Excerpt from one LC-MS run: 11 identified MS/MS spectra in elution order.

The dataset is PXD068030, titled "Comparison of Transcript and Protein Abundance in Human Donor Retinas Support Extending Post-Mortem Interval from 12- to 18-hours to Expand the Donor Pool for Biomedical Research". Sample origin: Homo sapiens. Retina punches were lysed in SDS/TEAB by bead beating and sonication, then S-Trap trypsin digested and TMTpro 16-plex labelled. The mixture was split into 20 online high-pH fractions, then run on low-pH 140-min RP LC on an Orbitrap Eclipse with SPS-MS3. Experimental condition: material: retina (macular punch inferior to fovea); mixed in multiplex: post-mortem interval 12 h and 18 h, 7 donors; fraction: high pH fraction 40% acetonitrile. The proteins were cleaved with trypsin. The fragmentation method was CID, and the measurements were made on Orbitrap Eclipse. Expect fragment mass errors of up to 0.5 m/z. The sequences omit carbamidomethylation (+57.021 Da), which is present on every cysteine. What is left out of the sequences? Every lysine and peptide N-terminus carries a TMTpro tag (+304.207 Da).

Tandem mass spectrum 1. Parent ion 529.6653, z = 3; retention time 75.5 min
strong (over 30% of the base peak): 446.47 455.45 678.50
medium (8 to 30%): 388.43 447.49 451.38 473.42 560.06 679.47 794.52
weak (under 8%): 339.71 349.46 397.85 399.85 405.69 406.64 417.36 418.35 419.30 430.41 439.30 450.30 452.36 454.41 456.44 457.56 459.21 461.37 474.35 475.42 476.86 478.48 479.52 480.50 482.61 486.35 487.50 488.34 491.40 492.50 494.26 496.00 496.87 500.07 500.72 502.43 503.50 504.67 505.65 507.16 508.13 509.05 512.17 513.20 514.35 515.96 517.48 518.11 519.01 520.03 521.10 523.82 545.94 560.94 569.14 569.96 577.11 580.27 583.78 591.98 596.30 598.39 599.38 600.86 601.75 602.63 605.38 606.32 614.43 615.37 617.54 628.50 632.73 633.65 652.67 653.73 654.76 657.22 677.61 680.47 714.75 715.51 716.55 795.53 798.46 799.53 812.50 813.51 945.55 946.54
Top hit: LLFPPTYK
Confidence: 99%
Alternative assignments: none
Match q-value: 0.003
Peak assignments:
b4++ 388.43
y5-H2O++ 446.47
y1 451.38
y1 M+1 452.36
y5++ 455.45
b6++ 487.50
b7-H2O++ 560.06
y2 614.43
b3 678.50
b3 M+1 679.47
y4-H2O 794.52
y4-H2O M+1 795.53
y4 812.50
y4 M+1 813.51

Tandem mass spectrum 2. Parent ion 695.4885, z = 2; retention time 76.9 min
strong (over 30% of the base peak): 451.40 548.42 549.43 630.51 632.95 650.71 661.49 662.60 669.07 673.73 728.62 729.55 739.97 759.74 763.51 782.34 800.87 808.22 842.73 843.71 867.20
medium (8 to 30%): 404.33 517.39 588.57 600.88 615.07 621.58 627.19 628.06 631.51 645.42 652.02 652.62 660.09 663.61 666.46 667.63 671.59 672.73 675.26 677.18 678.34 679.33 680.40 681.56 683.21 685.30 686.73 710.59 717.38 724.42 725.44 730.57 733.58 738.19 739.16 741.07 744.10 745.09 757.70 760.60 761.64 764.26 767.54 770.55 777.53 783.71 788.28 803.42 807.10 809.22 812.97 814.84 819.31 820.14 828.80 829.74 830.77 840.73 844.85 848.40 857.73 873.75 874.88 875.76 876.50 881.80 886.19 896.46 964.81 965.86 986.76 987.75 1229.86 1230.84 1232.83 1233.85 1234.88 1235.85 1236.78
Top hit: VLLVLPK
Confidence: 98%
Alternative assignments: none
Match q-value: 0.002
Peak assignments:
b1 404.33
y1 451.40
b2 517.39
y2 548.42
y2 M+1 549.43
b3 630.51
y3 661.49
precursor-H2O++ 686.73
b4 729.55
b4 M+1 730.57
y4 760.60
y4 M+1 761.64
b5 842.73
y5 873.75
y6 986.76
y6 M+1 987.75

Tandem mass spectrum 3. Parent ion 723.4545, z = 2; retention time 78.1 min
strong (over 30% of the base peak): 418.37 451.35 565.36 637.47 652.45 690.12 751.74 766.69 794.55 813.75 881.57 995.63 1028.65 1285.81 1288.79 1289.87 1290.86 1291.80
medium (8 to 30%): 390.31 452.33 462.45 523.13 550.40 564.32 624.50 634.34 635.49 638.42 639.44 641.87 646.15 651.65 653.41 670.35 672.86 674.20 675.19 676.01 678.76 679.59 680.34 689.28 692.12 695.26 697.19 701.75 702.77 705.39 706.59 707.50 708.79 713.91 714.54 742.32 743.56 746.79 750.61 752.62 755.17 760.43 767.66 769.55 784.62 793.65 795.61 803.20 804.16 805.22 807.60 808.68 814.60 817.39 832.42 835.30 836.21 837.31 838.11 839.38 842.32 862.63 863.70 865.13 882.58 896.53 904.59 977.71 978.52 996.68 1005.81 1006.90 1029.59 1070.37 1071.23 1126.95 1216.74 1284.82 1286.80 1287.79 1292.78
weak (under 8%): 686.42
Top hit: LFSPFVK
Confidence: 99%
Alternative assignments: none
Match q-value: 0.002
Peak assignments:
a1 390.31
b1 418.37
y1 451.35
y1 M+1 452.33
y2 550.40
b2 565.36
a3 624.50
b3-H2O 634.34
b3 652.45
b3 M+1 653.41
precursor-H2O++ 714.54
y4 794.55
y4 M+1 795.61
y5 881.57
y5 M+1 882.58
b5 896.53
b6 995.63
b6 M+1 996.68
y6 1028.65
y6 M+1 1029.59

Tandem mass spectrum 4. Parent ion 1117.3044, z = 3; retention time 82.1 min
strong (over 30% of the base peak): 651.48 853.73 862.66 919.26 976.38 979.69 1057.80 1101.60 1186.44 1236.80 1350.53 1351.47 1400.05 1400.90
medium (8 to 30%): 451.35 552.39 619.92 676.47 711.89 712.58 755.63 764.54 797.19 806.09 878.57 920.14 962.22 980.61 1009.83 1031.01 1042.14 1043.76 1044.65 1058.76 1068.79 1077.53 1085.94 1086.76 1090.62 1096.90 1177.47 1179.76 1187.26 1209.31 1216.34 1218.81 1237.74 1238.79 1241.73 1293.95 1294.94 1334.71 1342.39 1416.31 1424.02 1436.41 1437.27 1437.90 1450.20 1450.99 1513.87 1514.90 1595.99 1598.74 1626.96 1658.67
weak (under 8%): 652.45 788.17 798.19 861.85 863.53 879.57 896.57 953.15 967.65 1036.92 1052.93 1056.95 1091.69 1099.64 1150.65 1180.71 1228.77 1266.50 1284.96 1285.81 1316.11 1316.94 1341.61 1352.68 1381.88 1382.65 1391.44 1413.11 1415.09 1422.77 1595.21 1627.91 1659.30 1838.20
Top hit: KNQMQIASTLLNYGAETNIVTK
Confidence: 99%
Alternative assignments: none
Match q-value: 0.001
Peak assignments:
y1 451.35
y2 552.39
b5++ 619.92
y3 651.48
y3 M+1 652.45
b6++ 676.47
b7++ 711.89
b8++ 755.63
y4 764.54
b9++ 806.09
b10++ 862.66
y5 878.57
y5 M+1 879.57
b11++ 919.26
b12++ 976.38
y6 or b3 979.69
b13++ 1057.80
y7-H2O 1090.62
y8 1179.76
y8 M+1 1180.71
y19++ or b16++ 1186.44
y9-H2O 1218.81
y9 1236.80
y9 M+1 1237.74
b18++ 1293.95
b19++ 1350.53
y10-H2O 1381.88
b20++ 1400.05
b7 1422.77
b21++ 1450.20
y11 1513.87
y11 M+1 1514.90
y12 1626.96
y12 M+1 1627.91

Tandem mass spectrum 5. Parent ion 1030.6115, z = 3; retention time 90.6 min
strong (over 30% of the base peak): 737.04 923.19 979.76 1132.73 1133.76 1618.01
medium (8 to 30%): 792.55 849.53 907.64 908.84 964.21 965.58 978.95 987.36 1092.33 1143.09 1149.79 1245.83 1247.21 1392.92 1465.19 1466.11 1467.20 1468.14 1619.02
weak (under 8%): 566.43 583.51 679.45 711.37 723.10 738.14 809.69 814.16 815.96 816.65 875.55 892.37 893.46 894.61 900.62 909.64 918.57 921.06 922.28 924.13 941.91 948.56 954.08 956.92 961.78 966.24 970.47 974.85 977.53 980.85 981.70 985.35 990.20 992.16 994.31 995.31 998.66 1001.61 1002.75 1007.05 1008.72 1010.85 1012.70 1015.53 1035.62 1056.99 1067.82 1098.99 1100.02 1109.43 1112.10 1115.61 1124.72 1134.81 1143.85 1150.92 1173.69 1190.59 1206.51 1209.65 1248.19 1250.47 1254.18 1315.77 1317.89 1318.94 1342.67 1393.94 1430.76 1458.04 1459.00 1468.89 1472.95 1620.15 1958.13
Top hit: TCLITFKPGAFIPGAPVQPVVLR
Confidence: 99%
Alternative assignments: none
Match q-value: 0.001
Peak assignments:
y5 583.51
b3 679.45
b7++ 737.04
b4 792.55
y16++ 809.69
b10++ 849.53
b5-H2O 875.55
y8 907.64
y8 M+1 908.84
b11++ 923.19
b12++ 979.76
y10 1035.62
b15++ 1092.33
y11 1132.73
y11 M+1 1133.76
y19++ 1149.79
y12 1245.83
y13 1392.92
y13 M+1 1393.94
b7 1472.95
y16 1618.01
y16 M+1 1619.02
b12 1958.13

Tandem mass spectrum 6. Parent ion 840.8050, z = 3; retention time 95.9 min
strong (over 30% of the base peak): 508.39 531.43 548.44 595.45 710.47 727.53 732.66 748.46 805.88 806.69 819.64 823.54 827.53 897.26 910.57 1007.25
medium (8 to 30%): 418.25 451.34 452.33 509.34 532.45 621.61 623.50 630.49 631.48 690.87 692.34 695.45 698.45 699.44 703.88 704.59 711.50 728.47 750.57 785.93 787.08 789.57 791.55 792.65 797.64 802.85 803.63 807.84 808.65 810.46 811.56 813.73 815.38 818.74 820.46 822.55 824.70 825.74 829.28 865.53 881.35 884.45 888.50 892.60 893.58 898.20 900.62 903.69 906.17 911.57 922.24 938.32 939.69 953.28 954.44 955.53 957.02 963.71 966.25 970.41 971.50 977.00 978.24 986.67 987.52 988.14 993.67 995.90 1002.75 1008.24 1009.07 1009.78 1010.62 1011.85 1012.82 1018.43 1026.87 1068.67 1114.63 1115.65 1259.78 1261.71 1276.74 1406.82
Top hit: LIPVPANSYFGFSIDSGK
Confidence: 99%
Alternative assignments: none
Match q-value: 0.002
Peak assignments:
b1 418.25
y1 451.34
y1 M+1 452.33
y2 508.39
y2 M+1 509.34
b2 531.43
b2 M+1 532.45
y3 595.45
b9++ 630.49
b10++ or y10-H2O++ 703.88
y4 710.47
y4 M+1 711.50
b4 727.53
b4 M+1 728.47
b11++ 732.66
b12++ 805.88
y12++ 813.73
y5 823.54
y6-H2O 892.60
b14-H2O++ or y14++ 897.26
b14++ 906.17
y6 910.57
y6 M+1 911.57
b15++ 963.71
b16++ 1007.25
b7 1009.78
y8 1114.63
y8 M+1 1115.65
b9 1259.78
y9 1261.71
b10 1406.82

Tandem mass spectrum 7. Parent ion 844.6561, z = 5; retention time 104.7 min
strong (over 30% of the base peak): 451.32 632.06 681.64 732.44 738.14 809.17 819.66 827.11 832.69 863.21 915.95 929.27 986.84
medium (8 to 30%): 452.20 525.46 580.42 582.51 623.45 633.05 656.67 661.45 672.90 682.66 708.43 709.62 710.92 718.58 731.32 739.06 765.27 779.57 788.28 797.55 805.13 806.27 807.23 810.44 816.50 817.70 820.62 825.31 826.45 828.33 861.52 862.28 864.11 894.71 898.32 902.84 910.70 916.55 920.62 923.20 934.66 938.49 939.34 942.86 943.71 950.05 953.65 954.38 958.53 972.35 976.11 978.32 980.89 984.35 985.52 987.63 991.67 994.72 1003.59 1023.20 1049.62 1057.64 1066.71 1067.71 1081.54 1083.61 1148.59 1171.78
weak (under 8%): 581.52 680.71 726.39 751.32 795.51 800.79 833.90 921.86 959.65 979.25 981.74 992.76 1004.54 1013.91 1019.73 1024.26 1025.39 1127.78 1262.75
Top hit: AFVEQVANVVLYSSDYYVKPVAMEEAQEK
Confidence: 99%
Alternative assignments: none
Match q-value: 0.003
Peak assignments:
y1 451.32
y1 M+1 452.20
y2 580.42
y2 M+1 581.52
b9++ 632.06
b10++ 681.64
y3 708.43
b11++ 738.14
b4 751.32
y4 779.57
b12++ 819.66
y16+++ 832.69
b5-H2O or y17+++ 861.52
b13++ 863.21
y18+++ 915.95
y20+++ 986.84
b7 1049.62
b9 1262.75

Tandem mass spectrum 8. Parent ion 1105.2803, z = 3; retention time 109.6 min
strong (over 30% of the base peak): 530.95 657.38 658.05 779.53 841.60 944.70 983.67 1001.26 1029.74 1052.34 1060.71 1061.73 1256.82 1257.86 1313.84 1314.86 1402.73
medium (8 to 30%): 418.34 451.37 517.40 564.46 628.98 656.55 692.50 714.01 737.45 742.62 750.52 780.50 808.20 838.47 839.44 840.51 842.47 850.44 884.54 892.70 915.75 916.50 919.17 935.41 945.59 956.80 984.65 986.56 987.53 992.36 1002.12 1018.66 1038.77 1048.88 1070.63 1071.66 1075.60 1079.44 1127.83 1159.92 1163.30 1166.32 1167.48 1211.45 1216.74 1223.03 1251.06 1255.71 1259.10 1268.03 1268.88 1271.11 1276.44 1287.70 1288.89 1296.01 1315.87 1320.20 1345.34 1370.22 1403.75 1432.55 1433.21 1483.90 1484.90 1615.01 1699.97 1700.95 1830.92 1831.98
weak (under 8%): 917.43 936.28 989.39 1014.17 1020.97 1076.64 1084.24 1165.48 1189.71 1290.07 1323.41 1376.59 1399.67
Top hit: IVGYFVSGCDPSIMGIGPVPAISGALK
Confidence: 99%
Alternative assignments: none
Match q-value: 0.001
Peak assignments:
b1 418.34
y1 451.37
b2 517.40
y8++ 530.95
y2 564.46
y10++ 628.98
y11++ 657.38
y4 692.50
y12++ 714.01
b4 737.45
y13++ 742.62
y5 779.53
y5 M+1 780.50
y14++ 808.20
b13-H2O++ 841.60
b13++ 850.44
b5 884.54
y6 892.70
b15++ 944.70
y17++ 956.80
b6 983.67
b6 M+1 984.65
b16++ 1001.26
y18++ 1014.17
b17++ 1029.74
y8 1060.71
y8 M+1 1061.73
b7 1070.63
b19++ 1127.83
y9 1159.92
y21++ 1166.32
y10 1256.82
y10 M+1 1257.86
b9 1287.70
b9 M+1 1288.89
y11 1313.84
y11 M+1 1314.86
y25++ 1399.67
b10 1402.73
b10 M+1 1403.75
b26++ 1432.55
y13 1483.90
y13 M+1 1484.90
y14 1615.01
b13 1699.97
b13 M+1 1700.95
b14 1830.92
b14 M+1 1831.98

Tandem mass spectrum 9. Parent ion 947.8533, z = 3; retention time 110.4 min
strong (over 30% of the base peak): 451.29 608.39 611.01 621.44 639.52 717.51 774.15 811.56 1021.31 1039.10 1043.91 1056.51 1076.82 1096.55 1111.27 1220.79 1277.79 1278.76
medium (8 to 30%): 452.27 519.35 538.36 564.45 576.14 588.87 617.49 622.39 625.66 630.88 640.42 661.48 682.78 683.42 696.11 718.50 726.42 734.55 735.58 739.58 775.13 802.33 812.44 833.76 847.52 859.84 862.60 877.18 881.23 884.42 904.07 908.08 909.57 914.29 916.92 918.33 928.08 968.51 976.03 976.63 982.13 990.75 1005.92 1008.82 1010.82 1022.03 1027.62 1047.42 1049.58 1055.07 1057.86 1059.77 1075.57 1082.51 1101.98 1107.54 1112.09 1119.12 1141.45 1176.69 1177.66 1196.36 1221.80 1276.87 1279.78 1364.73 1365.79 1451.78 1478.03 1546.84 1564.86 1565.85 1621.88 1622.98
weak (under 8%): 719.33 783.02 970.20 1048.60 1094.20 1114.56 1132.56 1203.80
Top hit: NWIEEVTGMSIGPNFQLGLK
Confidence: 99%
Alternative assignments: none
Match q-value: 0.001
Peak assignments:
y1 451.29
y1 M+1 452.27
y2 564.45
y8++ 611.01
y3 621.44
y3 M+1 622.39
y9++ 639.52
y10++ 696.11
b10-H2O++ or y4-NH3 717.51
b10++ 726.42
y4 734.55
y4 M+1 735.58
y11++ 739.58
b11-H2O++ 774.15
b11++ 783.02
b12++ 811.56
y13++ 833.76
b4 847.52
y5 862.60
b14++ 916.92
b5 976.63
b15++ 990.75
b6 1075.57
b17++ 1111.27
y18++ 1119.12
b7 1176.69
b7 M+1 1177.66
b19++ 1196.36
y8 1220.79
y8 M+1 1221.80
y9 1277.79
y9 M+1 1278.76
b9 1364.73
b9 M+1 1365.79
b10 1451.78
y11 1478.03
b11-H2O 1546.84
b11 1564.86
b11 M+1 1565.85
b12 1621.88
b12 M+1 1622.98

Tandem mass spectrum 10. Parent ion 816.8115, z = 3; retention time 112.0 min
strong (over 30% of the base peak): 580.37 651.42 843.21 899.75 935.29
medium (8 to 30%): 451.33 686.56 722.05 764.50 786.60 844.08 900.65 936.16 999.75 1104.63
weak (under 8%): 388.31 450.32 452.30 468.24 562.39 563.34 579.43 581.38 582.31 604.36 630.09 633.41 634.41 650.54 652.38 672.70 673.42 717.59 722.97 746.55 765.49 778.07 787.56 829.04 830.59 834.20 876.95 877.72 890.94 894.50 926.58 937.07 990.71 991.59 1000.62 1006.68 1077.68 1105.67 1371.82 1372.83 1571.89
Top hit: WLLLCNPGLAELIAEK
Confidence: 99%
Alternative assignments: none
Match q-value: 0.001
Peak assignments:
y1 451.33
y1 M+1 452.30
y2-H2O 562.39
y2-H2O M+1 563.34
y2 580.37
y2 M+1 581.38
b2 604.36
b8++ 630.09
y3-H2O 633.41
y3-H2O M+1 634.41
y3 651.42
y3 M+1 652.38
b9++ 686.56
b10++ 722.05
y4-H2O 746.55
y4 764.50
y4 M+1 765.49
b11++ 786.60
b4 830.59
b12++ 843.21
b13++ 899.75
b14++ 935.29
b15++ 999.75
y7 1077.68
b6 1104.63
b6 M+1 1105.67
b9 1371.82
b9 M+1 1372.83
b11 1571.89

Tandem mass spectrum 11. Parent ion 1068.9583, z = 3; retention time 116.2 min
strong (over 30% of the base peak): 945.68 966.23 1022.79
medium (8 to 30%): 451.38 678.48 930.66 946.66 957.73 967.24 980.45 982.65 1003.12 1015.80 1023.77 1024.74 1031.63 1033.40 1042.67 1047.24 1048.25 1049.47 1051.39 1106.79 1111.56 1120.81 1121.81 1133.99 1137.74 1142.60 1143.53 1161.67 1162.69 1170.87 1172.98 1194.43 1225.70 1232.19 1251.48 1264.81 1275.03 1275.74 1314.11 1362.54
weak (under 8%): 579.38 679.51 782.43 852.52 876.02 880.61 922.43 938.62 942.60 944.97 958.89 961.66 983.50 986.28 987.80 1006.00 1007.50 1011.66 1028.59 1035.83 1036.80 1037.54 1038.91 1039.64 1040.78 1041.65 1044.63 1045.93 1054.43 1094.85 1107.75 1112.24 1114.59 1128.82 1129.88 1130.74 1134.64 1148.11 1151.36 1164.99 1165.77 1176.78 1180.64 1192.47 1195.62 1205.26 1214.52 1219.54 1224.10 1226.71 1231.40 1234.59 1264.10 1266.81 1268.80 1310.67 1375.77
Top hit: IYVAELIQQLQQQALSEPAVVQK
Confidence: 90%
Alternative assignments: none
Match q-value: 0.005
Peak assignments:
y1 451.38
y2 579.38
y3 678.48
y3 M+1 679.51
b5 880.61
b13++ 930.66
y6 945.68
y6 M+1 946.66
b14++ 966.23
y15++ 986.28
b15++ 1022.79
b7 or y17++ 1106.79
b17-H2O++ 1121.81
y8 1161.67
y8 M+1 1162.69
b21++ 1314.11